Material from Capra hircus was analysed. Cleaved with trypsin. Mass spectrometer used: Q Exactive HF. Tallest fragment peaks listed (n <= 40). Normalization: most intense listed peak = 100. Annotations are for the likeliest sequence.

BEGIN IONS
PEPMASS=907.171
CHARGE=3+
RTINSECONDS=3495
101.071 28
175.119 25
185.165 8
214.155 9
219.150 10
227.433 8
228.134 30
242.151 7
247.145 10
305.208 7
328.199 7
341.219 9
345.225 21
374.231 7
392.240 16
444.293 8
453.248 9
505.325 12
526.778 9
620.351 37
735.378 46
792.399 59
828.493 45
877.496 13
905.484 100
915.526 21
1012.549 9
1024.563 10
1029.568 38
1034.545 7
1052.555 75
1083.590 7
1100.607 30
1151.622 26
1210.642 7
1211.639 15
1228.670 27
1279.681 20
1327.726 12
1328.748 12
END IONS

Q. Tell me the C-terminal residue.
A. Arginine, i.e. R.

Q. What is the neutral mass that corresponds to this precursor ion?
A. Computed: 2718.491 Da. Method: (m/z − 1.00728) × 3.

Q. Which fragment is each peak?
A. immonium Q 101.071; y1 175.119; internal QL-CO 214.155; internal FV-CO 219.150; internal VQ 228.134; internal QL 242.151; internal FV 247.145; y3-NH3 328.199; internal VQL 341.219; y3 345.225; b1 392.240; y4 444.293; b2 505.325; b3 620.351; b4 735.378; b5 792.399; y8 828.493; a6 877.496; b6 905.484; y9 915.526; y10-NH3 1012.549; a7 1024.563; y10 1029.568; b7-H2O 1034.545; b7 1052.555; y11-NH3 1083.590; y11 1100.607; b8 1151.622; y12-H2O 1210.642; y12-NH3 1211.639; y12 1228.670; b9 1279.681; y13 1327.726

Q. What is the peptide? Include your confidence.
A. (+304.21)-SIDN(+0.98)GIFVQLVQANSPSSLVGLR
Conf.: 99%

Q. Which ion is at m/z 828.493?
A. m/z 828.493 corresponds to y8, i.e. the last 8 residues (PSSLVGLR), charge 1+.

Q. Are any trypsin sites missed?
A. None.